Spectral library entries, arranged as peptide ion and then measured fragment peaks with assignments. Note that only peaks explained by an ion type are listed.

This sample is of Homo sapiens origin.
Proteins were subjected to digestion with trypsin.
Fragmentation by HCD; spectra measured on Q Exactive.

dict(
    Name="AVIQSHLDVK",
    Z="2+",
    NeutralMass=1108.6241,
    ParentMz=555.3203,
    peaks=[(84.045, 1122, "imm. Q-NH3"), (84.081, 9770, "imm. K-NH3"), (86.097, 7748, "imm. L/I"), (101.071, 639, "imm. Q"), (101.108, 319, "imm. K"), (110.071, 797, "imm. H"), (129.102, 9999, "y1-H2O"), (130.086, 2776, "y1-NH3"), (143.118, 2976, "a2"), (147.112, 4443, "y1"), (171.112, 2193, "b2"), (246.180, 2575, "y2"), (361.206, 262, "y3"), (453.205, 571, "int SHLD"), (698.385, 1068, "y6"), (808.425, 258, "y7-H2O"), (809.411, 823, "y7-NH3"), (826.454, 1286, "y7"), (864.450, 782, "b8"), (939.517, 1772, "y8")]
)
Posterior probability: 0.99